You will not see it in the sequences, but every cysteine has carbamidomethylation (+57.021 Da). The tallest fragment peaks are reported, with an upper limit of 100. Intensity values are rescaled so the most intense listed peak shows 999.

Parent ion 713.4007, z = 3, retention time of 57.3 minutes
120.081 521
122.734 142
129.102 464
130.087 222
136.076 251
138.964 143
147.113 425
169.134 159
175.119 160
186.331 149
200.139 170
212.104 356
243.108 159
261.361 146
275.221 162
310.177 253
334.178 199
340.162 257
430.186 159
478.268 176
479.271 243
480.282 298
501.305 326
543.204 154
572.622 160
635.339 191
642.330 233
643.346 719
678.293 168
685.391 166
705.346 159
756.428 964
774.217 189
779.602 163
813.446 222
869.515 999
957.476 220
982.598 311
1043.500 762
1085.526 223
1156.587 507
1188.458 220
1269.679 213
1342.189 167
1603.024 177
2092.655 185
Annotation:
129.10 → y1-H2O
130.09 → y1-NH3
136.08 → imm(Y)
147.11 → y1
310.18 → y2
334.18 → internal LYG
480.28 → y4
501.31 → b5
543.20 → internal PSNED
635.34 → b12^2
643.35 → y5
685.39 → b7
756.43 → y6
869.52 → y7
982.60 → y8
1043.50 → b10
1156.59 → b11
1269.68 → b12
Leading candidate: KLTASPSNEDLLILYGLYK
Estimated probability: 90%
Modified residues: none | Elemental formula: C99H160N22O30 | Calculated mass: 2137.1671 Da | Precursor error: +6.2 ppm | Matched intensity: 57% | Bond coverage: 10 of 18 | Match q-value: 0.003

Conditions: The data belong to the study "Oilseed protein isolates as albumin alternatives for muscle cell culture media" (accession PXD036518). Alkaline extraction (pH 12.5), acid precipitation (pH 4.5), resolubilization at pH 7.2, 3 kDa ultrafiltration; DTT/IAA, S-trap trypsin digestion; nanoLC C18 100-min gradient, Orbitrap Exploris 480 DDA. Sample conditions: organism: Brassica napus; material: rapeseed protein isolate; extract: alkaline extraction, acid precipitation, soluble at pH 7.2, ultrafiltration 3 kDa. Proteolytic enzyme: trypsin. MS2 spectra: HCD, acquired on Orbitrap Exploris 480.